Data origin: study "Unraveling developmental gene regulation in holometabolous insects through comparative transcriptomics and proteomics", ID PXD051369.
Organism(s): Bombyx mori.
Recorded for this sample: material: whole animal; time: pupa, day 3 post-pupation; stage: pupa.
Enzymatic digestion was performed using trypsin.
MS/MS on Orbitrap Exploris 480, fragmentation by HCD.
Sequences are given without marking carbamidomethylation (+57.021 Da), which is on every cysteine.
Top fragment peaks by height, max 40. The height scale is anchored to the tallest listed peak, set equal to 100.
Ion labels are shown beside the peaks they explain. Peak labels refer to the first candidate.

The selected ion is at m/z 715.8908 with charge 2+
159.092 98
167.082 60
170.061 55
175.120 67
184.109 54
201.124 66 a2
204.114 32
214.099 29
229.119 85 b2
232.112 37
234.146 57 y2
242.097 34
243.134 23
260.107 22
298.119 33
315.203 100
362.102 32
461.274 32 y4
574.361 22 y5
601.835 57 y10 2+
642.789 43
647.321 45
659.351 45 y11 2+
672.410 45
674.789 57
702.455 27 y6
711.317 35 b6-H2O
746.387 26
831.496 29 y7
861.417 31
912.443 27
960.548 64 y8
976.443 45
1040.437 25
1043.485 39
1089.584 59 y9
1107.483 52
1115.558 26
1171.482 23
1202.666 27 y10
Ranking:
- IDLEEEKINLSK, probability 0.99
Mods: none
Protein: Twinfilin (101740059, A0A8R2AQZ4)
Location: 205-216
Species: Bombyx mori
Observed mass: 1429.767 Da